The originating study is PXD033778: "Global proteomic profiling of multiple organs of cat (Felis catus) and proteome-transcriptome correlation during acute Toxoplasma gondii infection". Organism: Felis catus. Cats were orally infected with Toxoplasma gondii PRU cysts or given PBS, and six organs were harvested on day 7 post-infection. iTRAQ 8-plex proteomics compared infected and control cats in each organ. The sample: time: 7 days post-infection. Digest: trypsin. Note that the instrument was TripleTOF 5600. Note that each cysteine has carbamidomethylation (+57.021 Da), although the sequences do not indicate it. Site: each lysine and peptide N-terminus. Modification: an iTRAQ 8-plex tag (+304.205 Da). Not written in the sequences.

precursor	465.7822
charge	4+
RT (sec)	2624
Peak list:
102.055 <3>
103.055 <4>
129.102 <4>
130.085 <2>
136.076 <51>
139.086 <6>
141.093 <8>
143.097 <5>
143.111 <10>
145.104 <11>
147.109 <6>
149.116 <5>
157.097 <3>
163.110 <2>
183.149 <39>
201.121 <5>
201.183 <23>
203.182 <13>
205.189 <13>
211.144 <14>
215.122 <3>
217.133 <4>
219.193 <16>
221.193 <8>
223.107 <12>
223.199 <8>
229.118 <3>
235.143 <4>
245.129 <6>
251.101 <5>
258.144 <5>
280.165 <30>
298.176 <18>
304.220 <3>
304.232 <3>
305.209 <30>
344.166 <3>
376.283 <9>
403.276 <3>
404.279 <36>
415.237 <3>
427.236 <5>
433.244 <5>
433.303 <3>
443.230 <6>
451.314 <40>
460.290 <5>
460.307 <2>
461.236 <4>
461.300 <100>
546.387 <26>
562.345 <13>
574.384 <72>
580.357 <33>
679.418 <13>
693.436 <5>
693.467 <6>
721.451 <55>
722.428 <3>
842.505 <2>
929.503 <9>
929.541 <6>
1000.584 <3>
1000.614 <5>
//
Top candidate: VGIFPISYVEK
Estimated probability: 99%
Alternatives: none in contention
Mods: only the fixed ones
Chemical formula: C75[13C]14H142N18[15N]2O22
Error: -1.1 ppm
Intensity explained: 73%
Cleavages seen: 7 of 10
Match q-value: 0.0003
Precursor neutral mass: 1859.100 Da
Order not shown by the fragments: P5-Y8
Interpreted peaks: 102.055 [Imm-E], 136.076 [Imm-Y], 183.149 [int PI-CO], 201.121 [int IS], 211.144 [int PI], 217.133 [int FP-CO], 223.107 [int SY-CO], 229.118 [int VE], 245.129 [int FP], 251.101 [int SY], 280.165 [int PIS-H2O], 298.176 [int PIS], 305.209 [tag ion], 376.283 [a1], 404.279 [b1], 433.303 [a2], 451.314 [y1], 461.236 [int PISY], 461.300 [b2], 546.387 [a3], 562.345 [y2-H2O], 574.384 [b3], 580.357 [y2], 679.418 [y3], 721.451 [b4], 1000.614 [b7-H2O]